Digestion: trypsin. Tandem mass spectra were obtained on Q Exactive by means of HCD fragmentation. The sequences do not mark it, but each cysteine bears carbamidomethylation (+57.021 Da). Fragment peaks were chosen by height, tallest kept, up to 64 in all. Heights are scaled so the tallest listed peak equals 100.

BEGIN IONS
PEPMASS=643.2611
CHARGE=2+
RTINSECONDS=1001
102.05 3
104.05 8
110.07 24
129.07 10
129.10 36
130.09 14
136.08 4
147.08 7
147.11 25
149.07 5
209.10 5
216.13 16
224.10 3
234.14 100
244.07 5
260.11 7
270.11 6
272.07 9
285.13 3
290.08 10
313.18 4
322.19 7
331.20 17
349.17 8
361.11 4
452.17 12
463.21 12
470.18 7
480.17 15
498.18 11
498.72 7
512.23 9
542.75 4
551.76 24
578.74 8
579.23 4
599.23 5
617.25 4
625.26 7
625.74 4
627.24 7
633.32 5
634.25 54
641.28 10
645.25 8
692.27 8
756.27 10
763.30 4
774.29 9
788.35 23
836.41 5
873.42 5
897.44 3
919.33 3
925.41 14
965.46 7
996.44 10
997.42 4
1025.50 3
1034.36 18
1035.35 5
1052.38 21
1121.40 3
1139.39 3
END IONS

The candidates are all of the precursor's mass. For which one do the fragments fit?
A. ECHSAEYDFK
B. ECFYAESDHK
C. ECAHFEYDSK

The answer is ECAHFEYDSK, option C.

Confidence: 99%
Peaks accounted for: 147.11 = y(1)+, 234.14 = y(2)+, 349.17 = y(3)+, 512.23 = y(4)+, 641.28 = y(5)+, 788.35 = y(6)+, 925.41 = y(7)+, 463.21 = y(7)++, 996.44 = y(8)+, 498.72 = y(8)++, 578.74 = y(9)++, 290.08 = b(2)+, 361.11 = b(3)+, 498.18 = b(4)+, 645.25 = b(5)+, 774.29 = b(6)+, 1052.38 = b(8)+, 129.10 = y(1)-H2O+, 130.09 = y(1)-NH3+, 216.13 = y(2)-H2O+, 272.07 = b(2)-H2O+, 480.17 = b(4)-H2O+, 627.24 = b(5)-H2O+, 756.27 = b(6)-H2O+, 919.33 = b(7)-H2O+, 1034.36 = b(8)-H2O+, 1121.40 = b(9)-H2O+, 102.05 = a(1)+, 470.18 = a(4)+, 617.25 = a(5)+, 634.25 = p-H2O++, 209.10 = int. AH, 285.13 = int. HF, 110.07 = Imm-H, 136.08 = Imm-Y